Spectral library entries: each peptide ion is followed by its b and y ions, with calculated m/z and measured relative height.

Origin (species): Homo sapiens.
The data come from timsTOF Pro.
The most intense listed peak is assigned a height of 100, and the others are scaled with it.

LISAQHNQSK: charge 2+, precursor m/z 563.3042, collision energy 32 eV
[476.246:100] (y(4))
[613.305:58] (y(5))
[741.364:59] (y(6))
[764.405:77] (b(7))
[812.401:33] (y(7))
[899.433:99] (y(8))
[1012.517:44] (y(9))

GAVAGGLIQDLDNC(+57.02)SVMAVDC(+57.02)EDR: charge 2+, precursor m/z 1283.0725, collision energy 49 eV
[526.298:83] (b(7))
[639.382:61] (b(8))
[694.246:76] (y(5))
[767.441:49] (b(9))
[793.315:52] (y(6))
[882.468:8] (b(10))
[995.392:75] (y(8))
[1110.579:51] (b(12))
[1384.653:100] (b(14))
[1455.566:53] (y(12))

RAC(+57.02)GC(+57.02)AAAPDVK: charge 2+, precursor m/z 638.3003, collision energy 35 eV
[445.198:5] (b(4))
[458.261:52] (y(4))
[529.298:35] (y(5))
[600.335:37] (y(6))
[676.265:49] (b(6))
[747.302:56] (b(7))
[818.340:100] (b(8))
[888.424:59] (y(9))
[1030.419:43] (b(10))
[1129.488:19] (b(11))

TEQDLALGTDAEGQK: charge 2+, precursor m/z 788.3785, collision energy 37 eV
[332.193:46] (y(3))
[461.235:55] (y(4))
[474.183:55] (b(4))
[532.273:72] (y(5))
[587.267:53] (b(5))
[647.299:35] (y(6))
[658.304:39] (b(6))
[748.347:33] (y(7))
[771.388:62] (b(7))
[805.369:83] (y(8))
[918.453:47] (y(9))
[989.490:100] (y(10))
[1102.574:35] (y(11))
[1217.601:23] (y(12))
[1345.659:51] (y(13))

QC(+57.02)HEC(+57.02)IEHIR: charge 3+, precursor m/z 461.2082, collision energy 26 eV
[277.656:51] (y(4) 2+)
[288.203:64] (y(2))
[425.262:100] (y(3))
[426.155:38] (b(3))
[547.264:53] (y(8) 2+)
[554.305:44] (y(4))
[555.198:40] (b(4))
[667.389:94] (y(5))
[715.229:32] (b(5))
[827.419:39] (y(6))
[956.462:33] (y(7))
[1207.498:28] (b(9))

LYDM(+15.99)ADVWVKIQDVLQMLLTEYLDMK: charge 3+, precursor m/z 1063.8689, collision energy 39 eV
[669.328:87] (y(5))
[692.846:80] (y(11) 2+)
[899.418:50] (y(7))
[1012.502:36] (y(8))
[1033.010:93] (b(17) 2+)
[1125.586:36] (y(9))
[1146.094:100] (b(19) 2+)

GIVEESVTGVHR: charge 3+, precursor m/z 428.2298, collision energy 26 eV
[270.181:10] (b(3))
[285.161:25] (y(5) 2+)
[312.178:15] (y(2))
[411.246:16] (y(3))
[468.268:46] (y(4))
[528.266:23] (b(5))
[554.785:13] (b(11) 2+)
[569.315:100] (y(5))
[668.384:18] (y(6))
[714.367:18] (b(7))
[755.416:42] (y(7))
[884.458:27] (y(8))
[1013.501:13] (y(9))

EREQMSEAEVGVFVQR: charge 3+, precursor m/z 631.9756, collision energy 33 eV
[303.178:100] (y(2))
[402.246:53] (y(3))
[467.261:87] (y(8) 2+)
[549.314:56] (y(4))
[674.293:91] (b(5))
[705.404:95] (y(6))
[746.840:38] (b(13) 2+)
[804.473:95] (y(7))
[890.367:53] (b(7))
[933.515:50] (y(8))
[961.404:53] (b(8))
[1090.447:82] (b(9))
[1246.537:19] (b(11))

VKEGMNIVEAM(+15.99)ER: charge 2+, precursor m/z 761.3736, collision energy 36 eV
[414.235:90] (b(4))
[522.234:71] (y(4))
[651.277:100] (y(5))
[659.318:9] (b(6))
[750.345:47] (y(6))
[1071.550:49] (b(10))
[1165.534:50] (y(10))
[1294.577:85] (y(11))
[1422.672:57] (y(12))

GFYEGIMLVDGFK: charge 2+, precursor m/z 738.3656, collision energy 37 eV
[466.230:69] (y(4))
[554.225:16] (b(5))
[678.382:100] (y(6))
[798.349:37] (b(7))
[809.423:65] (y(7))
[922.507:63] (y(8))
[979.528:35] (y(9))
[1108.571:64] (y(10))
[1271.634:65] (y(11))

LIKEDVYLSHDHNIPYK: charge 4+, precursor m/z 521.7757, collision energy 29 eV
[310.176:50] (y(2))
[407.229:64] (y(3))
[484.313:66] (b(4))
[520.313:37] (y(4))
[555.770:55] (y(9) 2+)
[599.340:61] (b(5))
[612.312:100] (y(10) 2+)
[693.844:66] (y(11) 2+)
[698.408:74] (b(6))
[725.870:65] (b(12) 2+)
[771.415:43] (y(6))
[886.442:18] (y(7))

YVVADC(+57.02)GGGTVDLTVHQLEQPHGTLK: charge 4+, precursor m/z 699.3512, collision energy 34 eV
[361.245:52] (y(3))
[455.243:75] (y(8) 2+)
[644.344:77] (y(11) 2+)
[652.378:68] (y(6))
[744.402:100] (y(13) 2+)
[765.324:44] (b(7))
[858.457:45] (y(15) 2+)
[909.479:96] (y(8))
[958.515:41] (y(17) 2+)
[987.026:91] (y(18) 2+)
[1015.537:65] (y(19) 2+)
[1022.563:81] (y(9))
[1044.048:82] (y(20) 2+)
[1150.621:97] (y(10))
[1181.576:66] (y(22) 2+)

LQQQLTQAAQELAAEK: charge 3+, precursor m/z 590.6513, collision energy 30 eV
[347.193:46] (y(3))
[370.208:52] (b(3))
[418.230:67] (y(4))
[498.267:72] (b(4))
[531.314:63] (y(5))
[611.351:29] (b(5))
[660.356:75] (y(6))
[712.399:24] (b(6))
[788.415:100] (y(7))
[840.457:45] (b(7))
[859.452:39] (y(8))
[930.489:47] (y(9))
[1058.548:35] (y(10))
[1159.595:20] (y(11))